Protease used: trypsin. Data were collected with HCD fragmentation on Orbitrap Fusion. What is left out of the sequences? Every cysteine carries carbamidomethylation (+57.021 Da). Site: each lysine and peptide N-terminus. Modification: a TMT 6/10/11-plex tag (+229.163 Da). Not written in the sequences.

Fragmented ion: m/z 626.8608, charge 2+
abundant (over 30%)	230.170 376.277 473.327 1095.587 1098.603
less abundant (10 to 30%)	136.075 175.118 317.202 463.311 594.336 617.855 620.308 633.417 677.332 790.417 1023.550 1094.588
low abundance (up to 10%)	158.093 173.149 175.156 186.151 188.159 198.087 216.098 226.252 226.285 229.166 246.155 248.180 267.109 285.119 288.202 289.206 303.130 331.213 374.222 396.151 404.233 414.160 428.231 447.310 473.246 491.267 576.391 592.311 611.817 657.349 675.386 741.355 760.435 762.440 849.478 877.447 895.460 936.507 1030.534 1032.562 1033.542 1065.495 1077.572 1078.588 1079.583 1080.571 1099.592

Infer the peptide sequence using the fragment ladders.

Precursor m/z 626.8608, charge 2+, neutral mass 1251.707 Da.

y ions in order from the C-terminus, measured from water plus a proton (19.018):
y1 376.277: +357.259 = K(+229.16)
y2 463.311: +87.034 = S
y3 576.391: +113.080 = L/I
y4 633.417: +57.026 = G
y6 849.478: +216.061 = possibly D + T, or E + S
y7 936.507: +87.029 = S
The gap from the last y ion to the whole peptide (MH+) is 316.21, which corresponds to S with the terminal +229.16

For the b series, read from the N-terminus and start from a proton (1.007):
b1 317.202: +316.195 = S with the terminal +229.16
b2 404.233: +87.031 = S
b3 491.267: +87.034 = S
b4 620.308: +129.041 = E
b5 677.332: +57.024 = G
b6 790.417: +113.085 = L/I
b7 877.447: +87.030 = S
Step from the last b ion to MH+ less water: 357.26 = K(+229.16)

Spectrum assigned to SSSEGLSK (calc. 1251.708 Da). Note that the steps do not separate L from I.

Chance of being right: 99%
Annotation:
230.17  tag ion
289.21  a1
317.20  b1
376.28  y1
404.23  b2
463.31  y2
491.27  b3
576.39  y3
592.31  a4
617.86  prec-H2O++
620.31  b4
633.42  y4
677.33  b5
790.42  b6
849.48  y6
877.45  b7
936.51  y7